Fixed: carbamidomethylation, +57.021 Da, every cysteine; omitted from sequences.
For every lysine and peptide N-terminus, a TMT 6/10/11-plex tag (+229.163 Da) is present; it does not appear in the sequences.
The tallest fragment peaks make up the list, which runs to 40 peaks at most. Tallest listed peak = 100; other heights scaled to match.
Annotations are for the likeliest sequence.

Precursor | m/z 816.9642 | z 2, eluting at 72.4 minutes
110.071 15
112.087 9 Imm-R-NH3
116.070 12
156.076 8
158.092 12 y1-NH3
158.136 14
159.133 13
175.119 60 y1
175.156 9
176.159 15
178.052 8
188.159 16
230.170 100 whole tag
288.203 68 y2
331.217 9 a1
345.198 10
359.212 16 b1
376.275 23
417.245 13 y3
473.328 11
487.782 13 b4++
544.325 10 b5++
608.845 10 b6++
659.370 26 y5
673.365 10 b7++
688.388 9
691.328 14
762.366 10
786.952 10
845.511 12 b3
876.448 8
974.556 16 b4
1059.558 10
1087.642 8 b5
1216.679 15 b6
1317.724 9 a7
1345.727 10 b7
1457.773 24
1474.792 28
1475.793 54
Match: EKEELEEIR
Assignment confidence: near certain, 99%
Other possibilities: none
Modifications: only the fixed ones
Share of listed intensity explained: 57%
Bond coverage: 7 of 8
Source protein: RNA-binding protein 25 (RBM25, P49756)
Protein positions: 539-547
Protein's organism: Homo sapiens

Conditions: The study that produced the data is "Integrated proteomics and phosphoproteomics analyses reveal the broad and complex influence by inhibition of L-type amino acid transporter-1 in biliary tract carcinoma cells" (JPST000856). Sampled organism(s): Homo sapiens. Experimental condition: strain: KKU-100; material: biliary tract cancer cells; extract: whole proteome. Proteins were digested with trypsin. The instrument used was Q Exactive.